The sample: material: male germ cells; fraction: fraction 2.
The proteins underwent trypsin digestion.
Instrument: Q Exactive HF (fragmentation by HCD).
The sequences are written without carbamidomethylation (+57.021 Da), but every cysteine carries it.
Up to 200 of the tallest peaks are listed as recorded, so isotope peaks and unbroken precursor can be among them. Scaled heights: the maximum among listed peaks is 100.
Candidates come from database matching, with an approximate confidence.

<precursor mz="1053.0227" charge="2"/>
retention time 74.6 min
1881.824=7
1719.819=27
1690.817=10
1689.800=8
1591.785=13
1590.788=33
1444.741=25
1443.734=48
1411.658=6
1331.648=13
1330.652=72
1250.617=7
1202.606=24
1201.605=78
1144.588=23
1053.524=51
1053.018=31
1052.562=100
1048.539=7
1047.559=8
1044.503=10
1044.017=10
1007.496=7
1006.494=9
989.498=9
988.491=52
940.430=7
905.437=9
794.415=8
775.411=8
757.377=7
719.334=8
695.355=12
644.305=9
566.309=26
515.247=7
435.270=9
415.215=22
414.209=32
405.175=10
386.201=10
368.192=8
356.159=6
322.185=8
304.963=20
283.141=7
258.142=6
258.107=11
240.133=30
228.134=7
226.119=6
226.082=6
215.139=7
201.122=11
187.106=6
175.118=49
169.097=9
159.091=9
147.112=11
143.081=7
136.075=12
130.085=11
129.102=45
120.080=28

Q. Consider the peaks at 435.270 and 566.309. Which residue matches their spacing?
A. The gap amounts to 131.039; the matching residue is methionine (M) at residue mass 131.040.

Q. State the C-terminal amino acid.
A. Arginine [R].

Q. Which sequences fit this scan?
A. EKQEFLEGGVGHVEMLFR
Assignment confidence: 99%

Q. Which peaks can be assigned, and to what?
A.
120.08,imm(F)
175.12,y1
240.13,b2-18
258.11,int QE
258.14,b2
322.19,y2
368.19,b3-18
386.20,b3
405.18,int QEF
435.27,y3
515.25,b4
566.31,y4
644.31,b5-18
695.36,y5
757.38,b6-18
794.42,y6
988.49,y8
989.50,y8 M+1
1044.02,parent-18(2+)
1044.50,parent-17(2+)
1053.02,parent(2+)
1053.52,parent(2+) M+1
1144.59,y10
1201.61,y11
1202.61,y11 M+1
1330.65,y12
1331.65,y12 M+1
1443.73,y13
1444.74,y13 M+1
1590.79,y14
1591.79,y14 M+1
1719.82,y15

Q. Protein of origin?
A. WD repeat domain phosphoinositide-interacting protein 3 (Wdr45b, Q9CR39), residues 45 to 62.

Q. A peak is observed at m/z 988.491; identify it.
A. At m/z 988.491 the ion is y8, which denotes the last 8 residues (GHVEMLFR), charge 1+.